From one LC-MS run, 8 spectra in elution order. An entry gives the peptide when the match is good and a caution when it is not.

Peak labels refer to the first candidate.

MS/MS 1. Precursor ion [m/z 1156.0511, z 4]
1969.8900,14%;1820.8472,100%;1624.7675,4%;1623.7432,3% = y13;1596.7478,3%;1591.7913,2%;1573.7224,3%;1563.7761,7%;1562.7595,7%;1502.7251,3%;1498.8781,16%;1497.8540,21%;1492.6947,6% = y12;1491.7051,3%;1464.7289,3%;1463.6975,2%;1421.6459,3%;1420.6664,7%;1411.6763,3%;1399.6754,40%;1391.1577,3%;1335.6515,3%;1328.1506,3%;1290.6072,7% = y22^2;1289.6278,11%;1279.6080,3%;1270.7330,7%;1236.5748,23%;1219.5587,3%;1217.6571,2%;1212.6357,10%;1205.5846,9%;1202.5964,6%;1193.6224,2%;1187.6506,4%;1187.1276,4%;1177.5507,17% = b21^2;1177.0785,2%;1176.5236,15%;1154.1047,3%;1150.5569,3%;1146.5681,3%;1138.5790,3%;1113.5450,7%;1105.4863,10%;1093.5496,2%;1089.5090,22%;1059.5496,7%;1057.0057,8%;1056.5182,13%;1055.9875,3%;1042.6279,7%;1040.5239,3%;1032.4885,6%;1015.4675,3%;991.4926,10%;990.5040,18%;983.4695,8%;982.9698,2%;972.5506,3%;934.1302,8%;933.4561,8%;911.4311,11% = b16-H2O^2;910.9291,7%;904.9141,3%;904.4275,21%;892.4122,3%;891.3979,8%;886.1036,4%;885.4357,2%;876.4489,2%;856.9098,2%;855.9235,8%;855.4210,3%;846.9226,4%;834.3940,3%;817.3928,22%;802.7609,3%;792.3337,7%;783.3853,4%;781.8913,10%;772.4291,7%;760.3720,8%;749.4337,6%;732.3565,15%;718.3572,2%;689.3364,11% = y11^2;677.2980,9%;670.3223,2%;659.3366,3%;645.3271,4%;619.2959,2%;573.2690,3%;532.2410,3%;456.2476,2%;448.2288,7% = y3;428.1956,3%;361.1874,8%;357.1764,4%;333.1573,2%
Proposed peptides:
#1 C[+57.0215]KILYDFQGTNEGELAVTQGEVLAVMEMDLDNSGWTRLC[+57.0215]R selected as M+2 - uncertain

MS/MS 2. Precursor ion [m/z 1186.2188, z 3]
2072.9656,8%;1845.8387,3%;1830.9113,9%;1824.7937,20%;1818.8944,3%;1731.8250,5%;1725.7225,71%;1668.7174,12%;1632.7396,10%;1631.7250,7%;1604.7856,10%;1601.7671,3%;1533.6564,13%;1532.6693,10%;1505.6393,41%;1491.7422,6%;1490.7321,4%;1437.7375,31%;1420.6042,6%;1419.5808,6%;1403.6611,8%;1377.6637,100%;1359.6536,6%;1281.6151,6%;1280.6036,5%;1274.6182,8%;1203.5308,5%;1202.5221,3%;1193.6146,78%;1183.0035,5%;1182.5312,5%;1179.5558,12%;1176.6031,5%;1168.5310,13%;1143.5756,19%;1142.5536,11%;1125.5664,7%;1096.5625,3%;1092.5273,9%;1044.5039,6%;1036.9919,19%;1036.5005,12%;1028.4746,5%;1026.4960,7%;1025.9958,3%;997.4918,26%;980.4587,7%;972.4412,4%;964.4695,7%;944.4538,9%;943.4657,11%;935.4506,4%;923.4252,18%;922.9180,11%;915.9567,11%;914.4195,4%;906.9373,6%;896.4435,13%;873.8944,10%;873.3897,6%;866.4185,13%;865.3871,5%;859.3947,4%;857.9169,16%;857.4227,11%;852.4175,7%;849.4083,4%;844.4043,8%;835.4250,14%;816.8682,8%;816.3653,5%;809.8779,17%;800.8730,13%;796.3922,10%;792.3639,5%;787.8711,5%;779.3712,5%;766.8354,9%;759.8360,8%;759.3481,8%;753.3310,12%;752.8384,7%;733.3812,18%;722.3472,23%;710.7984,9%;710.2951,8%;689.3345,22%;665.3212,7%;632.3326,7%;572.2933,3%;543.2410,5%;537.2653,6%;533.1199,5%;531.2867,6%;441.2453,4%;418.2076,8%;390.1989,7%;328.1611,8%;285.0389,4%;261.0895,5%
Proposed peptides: no peptide assigned

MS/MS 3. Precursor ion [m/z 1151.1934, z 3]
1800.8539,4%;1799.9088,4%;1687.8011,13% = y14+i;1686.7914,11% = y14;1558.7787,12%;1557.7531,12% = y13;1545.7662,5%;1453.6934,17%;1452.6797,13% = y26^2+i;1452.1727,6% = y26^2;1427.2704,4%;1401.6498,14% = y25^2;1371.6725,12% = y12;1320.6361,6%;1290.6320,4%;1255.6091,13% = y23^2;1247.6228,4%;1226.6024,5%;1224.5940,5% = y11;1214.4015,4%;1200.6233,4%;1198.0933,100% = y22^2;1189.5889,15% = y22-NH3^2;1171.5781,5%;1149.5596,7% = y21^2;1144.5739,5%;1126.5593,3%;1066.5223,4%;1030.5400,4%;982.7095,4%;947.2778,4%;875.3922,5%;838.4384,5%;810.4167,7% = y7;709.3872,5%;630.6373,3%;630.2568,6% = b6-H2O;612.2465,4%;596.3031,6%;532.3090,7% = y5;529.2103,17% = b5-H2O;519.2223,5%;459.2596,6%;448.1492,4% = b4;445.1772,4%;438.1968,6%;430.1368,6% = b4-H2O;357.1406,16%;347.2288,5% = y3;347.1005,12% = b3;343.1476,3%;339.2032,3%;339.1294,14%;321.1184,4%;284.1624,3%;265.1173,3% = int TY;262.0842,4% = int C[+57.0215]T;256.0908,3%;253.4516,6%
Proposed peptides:
#1 GEC[+57.0215]TVTYEDPPTASAAIEWFNGKDFMGQSIK selected as M+2 - secure
Molecular formula: C152H225N37O51S2
Explained intensity: 59%
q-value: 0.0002
Protein match: Uncharacterized protein (NEMVEDRAFT_v1g237806, A7RF99)

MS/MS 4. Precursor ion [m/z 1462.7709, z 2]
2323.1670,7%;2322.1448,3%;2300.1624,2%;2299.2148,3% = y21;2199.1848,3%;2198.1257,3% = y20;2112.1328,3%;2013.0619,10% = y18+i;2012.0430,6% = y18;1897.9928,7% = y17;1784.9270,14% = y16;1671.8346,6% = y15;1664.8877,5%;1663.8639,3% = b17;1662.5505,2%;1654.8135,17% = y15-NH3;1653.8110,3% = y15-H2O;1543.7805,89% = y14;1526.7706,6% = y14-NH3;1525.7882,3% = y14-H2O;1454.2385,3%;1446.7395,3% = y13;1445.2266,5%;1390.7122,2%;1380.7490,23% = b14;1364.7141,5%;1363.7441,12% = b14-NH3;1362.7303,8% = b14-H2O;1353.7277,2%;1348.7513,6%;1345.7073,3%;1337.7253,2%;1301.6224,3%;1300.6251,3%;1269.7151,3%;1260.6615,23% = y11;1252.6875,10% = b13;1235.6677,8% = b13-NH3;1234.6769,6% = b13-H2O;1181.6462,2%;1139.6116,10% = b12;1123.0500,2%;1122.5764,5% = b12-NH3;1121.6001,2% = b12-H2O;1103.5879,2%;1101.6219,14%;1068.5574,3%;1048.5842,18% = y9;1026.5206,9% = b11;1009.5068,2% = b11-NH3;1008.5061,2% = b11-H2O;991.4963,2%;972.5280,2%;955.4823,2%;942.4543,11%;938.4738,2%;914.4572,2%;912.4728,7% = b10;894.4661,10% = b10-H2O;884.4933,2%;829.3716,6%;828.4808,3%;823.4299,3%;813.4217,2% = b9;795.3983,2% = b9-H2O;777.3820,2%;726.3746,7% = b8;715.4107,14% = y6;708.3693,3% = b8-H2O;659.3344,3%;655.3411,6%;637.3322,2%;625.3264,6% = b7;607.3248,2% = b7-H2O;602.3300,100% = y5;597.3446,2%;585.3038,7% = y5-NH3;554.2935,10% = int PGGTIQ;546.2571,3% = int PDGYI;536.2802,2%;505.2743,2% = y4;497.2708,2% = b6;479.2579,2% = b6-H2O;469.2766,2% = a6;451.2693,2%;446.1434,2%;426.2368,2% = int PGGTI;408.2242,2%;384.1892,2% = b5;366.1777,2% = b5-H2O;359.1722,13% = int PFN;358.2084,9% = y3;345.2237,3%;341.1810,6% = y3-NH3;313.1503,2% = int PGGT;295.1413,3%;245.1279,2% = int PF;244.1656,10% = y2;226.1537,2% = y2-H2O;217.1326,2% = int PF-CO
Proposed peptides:
#1 APGGTIQTSVNLLQPGEPDGYIIPFNPK selected as M+1 - secure
Molecular formula: C133H207N33O41
Explained intensity: 79%
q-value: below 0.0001
Protein match: ADP-ribosylhydrolase ARH1 (NEMVEDRAFT_v1g235880, A7SS51)

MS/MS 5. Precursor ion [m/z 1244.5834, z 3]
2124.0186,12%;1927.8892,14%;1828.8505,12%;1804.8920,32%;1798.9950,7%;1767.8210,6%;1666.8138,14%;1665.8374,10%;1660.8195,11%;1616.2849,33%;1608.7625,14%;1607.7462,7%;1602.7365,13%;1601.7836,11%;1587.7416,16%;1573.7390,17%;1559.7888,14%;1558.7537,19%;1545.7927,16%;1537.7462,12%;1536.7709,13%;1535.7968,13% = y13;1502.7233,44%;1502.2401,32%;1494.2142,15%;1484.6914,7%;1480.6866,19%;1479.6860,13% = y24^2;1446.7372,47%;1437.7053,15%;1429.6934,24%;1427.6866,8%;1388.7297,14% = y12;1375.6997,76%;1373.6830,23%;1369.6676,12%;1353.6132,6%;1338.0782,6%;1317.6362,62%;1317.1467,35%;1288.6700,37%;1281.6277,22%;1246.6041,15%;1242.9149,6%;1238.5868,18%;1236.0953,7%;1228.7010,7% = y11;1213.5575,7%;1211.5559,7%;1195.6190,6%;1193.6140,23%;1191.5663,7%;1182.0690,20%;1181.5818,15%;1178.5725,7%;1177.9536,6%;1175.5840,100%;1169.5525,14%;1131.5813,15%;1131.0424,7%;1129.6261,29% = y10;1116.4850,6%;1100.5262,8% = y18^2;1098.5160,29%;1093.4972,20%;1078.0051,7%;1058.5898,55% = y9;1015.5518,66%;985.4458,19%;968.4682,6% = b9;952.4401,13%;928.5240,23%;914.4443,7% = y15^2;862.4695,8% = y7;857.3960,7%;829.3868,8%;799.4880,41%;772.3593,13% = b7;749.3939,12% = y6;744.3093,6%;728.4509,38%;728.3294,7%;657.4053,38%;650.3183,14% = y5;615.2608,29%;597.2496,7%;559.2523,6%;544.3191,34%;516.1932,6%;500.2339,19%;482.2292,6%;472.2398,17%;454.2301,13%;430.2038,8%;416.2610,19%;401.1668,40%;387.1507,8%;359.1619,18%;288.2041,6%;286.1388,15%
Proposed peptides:
#1 VPFNAENPVSC[+57.0215]WEEKDYEFC[+57.0215]VAPVLVC[+57.0215]TEIK selected as M+2 - probable
Molecular formula: C167H249N39O52S3
Explained intensity: 11%
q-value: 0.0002
Protein match: ADP-dependent glucokinase (NEMVEDRAFT_v1g230488, A7SLP2)

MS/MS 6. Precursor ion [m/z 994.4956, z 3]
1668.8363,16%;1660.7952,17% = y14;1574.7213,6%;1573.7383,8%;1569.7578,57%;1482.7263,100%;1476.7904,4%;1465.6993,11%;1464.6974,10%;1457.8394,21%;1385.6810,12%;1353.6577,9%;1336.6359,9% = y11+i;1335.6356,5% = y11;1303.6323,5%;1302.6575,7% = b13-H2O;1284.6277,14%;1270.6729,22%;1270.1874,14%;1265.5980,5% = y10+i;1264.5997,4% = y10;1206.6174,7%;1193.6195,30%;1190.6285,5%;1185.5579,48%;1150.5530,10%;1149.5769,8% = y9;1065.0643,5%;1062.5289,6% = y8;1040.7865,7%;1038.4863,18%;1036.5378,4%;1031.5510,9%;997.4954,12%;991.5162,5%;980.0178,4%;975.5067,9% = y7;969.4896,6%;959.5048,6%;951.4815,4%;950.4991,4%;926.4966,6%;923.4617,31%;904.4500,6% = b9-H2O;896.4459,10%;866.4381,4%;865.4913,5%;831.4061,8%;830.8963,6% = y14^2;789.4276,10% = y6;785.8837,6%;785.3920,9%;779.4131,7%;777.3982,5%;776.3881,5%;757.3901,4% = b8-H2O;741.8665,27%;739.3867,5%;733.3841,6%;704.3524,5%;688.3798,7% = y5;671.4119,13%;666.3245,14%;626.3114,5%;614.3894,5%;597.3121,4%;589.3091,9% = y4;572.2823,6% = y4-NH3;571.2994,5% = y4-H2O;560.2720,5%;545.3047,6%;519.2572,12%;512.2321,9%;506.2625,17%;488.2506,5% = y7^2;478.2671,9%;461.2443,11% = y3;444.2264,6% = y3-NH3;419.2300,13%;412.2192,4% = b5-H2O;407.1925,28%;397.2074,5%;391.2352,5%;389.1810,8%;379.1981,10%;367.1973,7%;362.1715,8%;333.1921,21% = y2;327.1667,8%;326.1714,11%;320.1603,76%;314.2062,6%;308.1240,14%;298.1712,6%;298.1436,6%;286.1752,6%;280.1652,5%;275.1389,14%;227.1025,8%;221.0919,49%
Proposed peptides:
#1 TVAGTPTFFIN[+0.9840]GIPVEADSSWTVQQWK selected as M+1 - favoured
#2 TVAGTPTFFINGIPVEADSSWTVQQWK selected as M+2 - outside chance
Protein match: Thioredoxin-like fold domain-containing protein (NEMVEDRAFT_v1g237062, A7SA71)

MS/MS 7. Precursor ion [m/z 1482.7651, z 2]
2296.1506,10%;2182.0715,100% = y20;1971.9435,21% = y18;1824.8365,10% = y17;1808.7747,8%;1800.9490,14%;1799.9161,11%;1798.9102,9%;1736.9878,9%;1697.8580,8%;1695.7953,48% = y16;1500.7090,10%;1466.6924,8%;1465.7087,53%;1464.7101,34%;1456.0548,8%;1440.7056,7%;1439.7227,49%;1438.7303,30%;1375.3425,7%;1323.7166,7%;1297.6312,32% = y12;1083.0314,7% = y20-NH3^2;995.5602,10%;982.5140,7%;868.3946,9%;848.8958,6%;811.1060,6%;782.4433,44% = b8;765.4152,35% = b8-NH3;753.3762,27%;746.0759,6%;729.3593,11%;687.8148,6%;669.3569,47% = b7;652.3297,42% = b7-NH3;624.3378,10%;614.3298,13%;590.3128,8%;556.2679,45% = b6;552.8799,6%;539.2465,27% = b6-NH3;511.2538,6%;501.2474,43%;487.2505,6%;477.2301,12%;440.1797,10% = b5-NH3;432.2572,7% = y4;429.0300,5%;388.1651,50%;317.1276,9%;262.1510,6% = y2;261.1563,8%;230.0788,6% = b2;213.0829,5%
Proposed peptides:
#1 DNVAGVLLPIFEPVSDGTNSYELTGLSR selected as M+1 - probable
Molecular formula: C131H207N33O45
Explained intensity: 47%
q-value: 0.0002
Protein match: V-type proton ATPase subunit D (NEMVEDRAFT_v1g104847, A7S4Z2)

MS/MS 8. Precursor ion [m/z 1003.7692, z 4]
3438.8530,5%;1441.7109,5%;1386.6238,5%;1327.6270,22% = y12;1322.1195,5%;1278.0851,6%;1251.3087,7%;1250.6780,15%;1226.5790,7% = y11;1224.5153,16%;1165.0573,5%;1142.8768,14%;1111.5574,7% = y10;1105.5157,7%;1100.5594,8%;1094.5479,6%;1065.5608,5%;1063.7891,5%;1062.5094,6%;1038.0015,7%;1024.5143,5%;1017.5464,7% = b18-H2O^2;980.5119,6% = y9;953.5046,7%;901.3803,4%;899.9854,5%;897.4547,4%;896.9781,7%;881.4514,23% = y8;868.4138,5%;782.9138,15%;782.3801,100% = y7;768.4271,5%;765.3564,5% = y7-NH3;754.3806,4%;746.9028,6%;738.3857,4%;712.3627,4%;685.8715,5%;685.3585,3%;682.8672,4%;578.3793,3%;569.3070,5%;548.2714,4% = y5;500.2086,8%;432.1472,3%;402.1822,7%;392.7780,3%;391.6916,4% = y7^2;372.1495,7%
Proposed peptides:
#1 FIPFGPIFHLDLLNQALDLQNYLTDMVVPHTENGK selected as M+2 - outside chance
#2 FIPFGPIFHLDLLNQALDLQN[+0.9840]YLTDMVVPHTENGK selected as M+1 - outside chance
#3 FIPFGPIFHLDLLNQALDLQ[+0.9840]NYLTDMVVPHTENGK selected as M+1 - outside chance

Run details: Organism(s): Nematostella vectensis. The protease here was trypsin. The mass spectrometer used was Q Exactive, with HCD as the fragmentation method.